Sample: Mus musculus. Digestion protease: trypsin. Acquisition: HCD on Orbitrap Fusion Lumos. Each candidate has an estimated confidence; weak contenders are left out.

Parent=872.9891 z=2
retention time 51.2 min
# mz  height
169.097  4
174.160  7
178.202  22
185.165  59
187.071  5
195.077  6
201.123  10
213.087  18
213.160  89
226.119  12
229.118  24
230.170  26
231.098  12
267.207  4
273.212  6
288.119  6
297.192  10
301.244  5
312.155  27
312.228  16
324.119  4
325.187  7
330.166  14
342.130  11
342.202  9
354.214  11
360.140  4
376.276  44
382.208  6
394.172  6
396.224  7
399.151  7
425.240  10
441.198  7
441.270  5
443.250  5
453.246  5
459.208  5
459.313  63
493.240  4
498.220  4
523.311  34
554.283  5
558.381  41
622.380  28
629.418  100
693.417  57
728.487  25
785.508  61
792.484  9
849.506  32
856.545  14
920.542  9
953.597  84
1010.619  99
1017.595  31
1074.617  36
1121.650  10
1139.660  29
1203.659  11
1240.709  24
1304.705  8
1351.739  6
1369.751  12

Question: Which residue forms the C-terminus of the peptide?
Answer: Lysine, K.

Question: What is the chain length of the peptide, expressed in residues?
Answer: Residues: 15.

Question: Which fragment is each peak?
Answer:
- y(1), 376.276
- y(2), 523.311
- y(3), 622.380
- y(4), 693.417
- y(5), 792.484
- y(6), 849.506
- y(7), 920.542
- y(8), 1017.595
- y(9), 1074.617
- y(10), 1203.659
- y(11), 1304.705
- b(2), 213.160
- b(3), 312.228
- b(4), 441.270
- y(2)-CH4SO, 459.313
- y(3)-CH4SO, 558.381
- y(4)-CH4SO, 629.418
- y(5)-CH4SO, 728.487
- y(6)-CH4SO, 785.508
- y(7)-CH4SO, 856.545
- y(8)-CH4SO, 953.597
- y(9)-CH4SO, 1010.619
- y(10)-CH4SO, 1139.660
- y(11)-CH4SO, 1240.709
- y(12)-CH4SO, 1369.751
- a(2), 185.165
- int. GPA, 226.119
- int. TEG, 288.119
- int. VET-H2O, 312.155
- int. PAGV, 325.187
- int. VET, 330.166
- int. ETE-H2O, 342.130
- int. LVE, 342.202
- int. ETE, 360.140
- int. PAGVA, 396.224
- int. LVET, 443.250
- int. VETE, 459.208
- whole tag, 230.170

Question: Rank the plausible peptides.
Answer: VLVETEGPAGVAVM[Oxidation]K[TMT6plex]
Confidence: confident, 99%

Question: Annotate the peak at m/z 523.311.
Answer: m/z 523.311 = y(2); the last 2 residues (MK), charge 1+.

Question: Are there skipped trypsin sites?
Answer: No site was missed.